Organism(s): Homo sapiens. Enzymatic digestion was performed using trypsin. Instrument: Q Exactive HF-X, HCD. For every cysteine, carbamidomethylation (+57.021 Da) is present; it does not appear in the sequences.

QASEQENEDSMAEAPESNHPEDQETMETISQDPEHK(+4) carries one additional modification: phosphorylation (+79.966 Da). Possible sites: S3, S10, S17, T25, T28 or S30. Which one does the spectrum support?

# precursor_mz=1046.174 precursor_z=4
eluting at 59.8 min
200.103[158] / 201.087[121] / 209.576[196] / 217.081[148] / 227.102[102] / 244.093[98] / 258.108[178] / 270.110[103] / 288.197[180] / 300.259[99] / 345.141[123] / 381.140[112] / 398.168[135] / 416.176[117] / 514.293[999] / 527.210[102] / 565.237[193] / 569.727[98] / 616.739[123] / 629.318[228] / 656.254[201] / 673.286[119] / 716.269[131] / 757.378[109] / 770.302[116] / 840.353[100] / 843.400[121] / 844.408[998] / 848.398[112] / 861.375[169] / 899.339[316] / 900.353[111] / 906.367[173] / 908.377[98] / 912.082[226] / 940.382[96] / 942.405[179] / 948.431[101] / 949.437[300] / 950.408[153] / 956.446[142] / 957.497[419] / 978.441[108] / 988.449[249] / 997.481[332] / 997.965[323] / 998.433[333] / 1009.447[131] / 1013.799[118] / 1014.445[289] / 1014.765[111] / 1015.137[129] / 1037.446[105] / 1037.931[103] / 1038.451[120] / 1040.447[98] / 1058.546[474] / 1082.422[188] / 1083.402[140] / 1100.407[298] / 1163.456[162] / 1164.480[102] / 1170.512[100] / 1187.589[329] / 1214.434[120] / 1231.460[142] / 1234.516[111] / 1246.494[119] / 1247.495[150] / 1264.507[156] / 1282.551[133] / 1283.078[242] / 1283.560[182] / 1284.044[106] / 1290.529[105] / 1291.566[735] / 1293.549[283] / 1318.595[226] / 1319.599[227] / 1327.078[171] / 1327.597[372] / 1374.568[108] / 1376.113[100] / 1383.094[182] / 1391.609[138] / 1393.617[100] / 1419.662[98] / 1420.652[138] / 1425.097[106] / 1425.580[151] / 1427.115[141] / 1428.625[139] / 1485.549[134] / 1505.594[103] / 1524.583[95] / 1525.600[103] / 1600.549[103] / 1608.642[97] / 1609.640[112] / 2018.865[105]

S10 carries the modification: QASEQENEDS(ph)MAEAPESNHPEDQETMETISQDPEHK(+4). The signal assigned to b(4) at 416.176 and b(6) at 673.286 is compatible with S10 and not with S3. With the modification on S10 there is a fit to y(22)^3 at 861.375, y(22)^2 at 1291.566 and y(23)^2 at 1327.078; with it on S17 there is not. Judged by y(22)^3 at 861.375, y(22)^2 at 1291.566 and y(23)^2 at 1327.078, the fit is to S10 and not to T25.

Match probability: 0.99
Fragment assignments: 200.103 -> b(2), 201.087 -> AE internal, 217.081 -> SE internal, 227.102 -> PE internal, 244.093 -> EN internal, 258.108 -> EQ internal, 270.110 -> b(3)-NH3, 288.197 -> y(2), 345.141 -> SEQ internal, 398.168 -> b(4)-H2O, 416.176 -> b(4), 514.293 -> y(4), 527.210 -> b(5)-NH3, 565.237 -> PESNH internal, 629.318 -> y(5), 656.254 -> b(6)-NH3, 673.286 -> b(6), 757.378 -> y(6), 770.302 -> b(7)-NH3, 844.408 -> y(7), 861.375 -> y(22)^3, 899.339 -> b(8)-NH3, 957.497 -> y(8), 1009.447 -> y(17)^2, 1058.546 -> y(9), 1082.422 -> b(20)-H3PO4^2, 1100.407 -> b(10)-H3PO4, 1187.589 -> y(10), 1231.460 -> b(11)-H3PO4, 1234.516 -> y(21)-NH3^2, 1282.551 -> y(22)-H2O^2, 1283.078 -> y(22)-NH3^2, 1291.566 -> y(22)^2, 1318.595 -> y(23)-NH3^2, 1327.078 -> y(23)^2, 1383.094 -> y(24)-NH3^2, 1391.609 -> y(24)^2, 1419.662 -> y(12), 1427.115 -> y(25)^2, 1600.549 -> b(14)